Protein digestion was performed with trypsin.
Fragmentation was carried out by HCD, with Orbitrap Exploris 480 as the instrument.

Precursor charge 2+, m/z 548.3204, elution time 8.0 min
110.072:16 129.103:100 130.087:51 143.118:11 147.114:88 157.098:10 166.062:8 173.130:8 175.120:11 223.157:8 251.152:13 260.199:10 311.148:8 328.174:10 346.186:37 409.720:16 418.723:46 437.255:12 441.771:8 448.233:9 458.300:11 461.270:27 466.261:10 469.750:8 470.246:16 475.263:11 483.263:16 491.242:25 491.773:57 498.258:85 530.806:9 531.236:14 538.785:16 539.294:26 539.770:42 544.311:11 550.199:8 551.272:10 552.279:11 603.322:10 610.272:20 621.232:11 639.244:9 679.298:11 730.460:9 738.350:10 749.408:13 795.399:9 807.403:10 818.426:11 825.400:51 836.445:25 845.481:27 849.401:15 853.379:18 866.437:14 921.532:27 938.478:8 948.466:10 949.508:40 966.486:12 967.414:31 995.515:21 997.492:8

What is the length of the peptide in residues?
Number of residues: 9.

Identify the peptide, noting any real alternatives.
LHDRLNSLK
Confidence in the match: near certain, 99%

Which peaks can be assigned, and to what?
110.07  imm. H
129.10  y(1)-18
130.09  y(1)-17
147.11  y(1)
223.16  a(2)
251.15  b(2)
260.20  y(2)
409.72  b(7)-18^2+
418.72  b(7)^2+
461.27  y(4)
466.26  b(8)-18^2+
475.26  b(8)^2+
483.26  y(8)-17^2+
491.77  y(8)^2+
730.46  y(6)
749.41  b(6)
818.43  b(7)-18
836.45  b(7)
845.48  y(7)
921.53  a(8)
949.51  b(8)

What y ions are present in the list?
y1, y2, y4, y6, y7 and y8.

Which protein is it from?
Dynamin family protein (C3Y92_19490, A0A4P6HRD0, Solidesulfovibrio carbinolicus), residues 6 to 14.

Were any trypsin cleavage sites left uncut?
Yes, 1; the enzyme did not cut after R4.

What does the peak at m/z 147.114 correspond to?
At m/z 147.114 the ion is y(1), which denotes the last residue (K), charge 1+.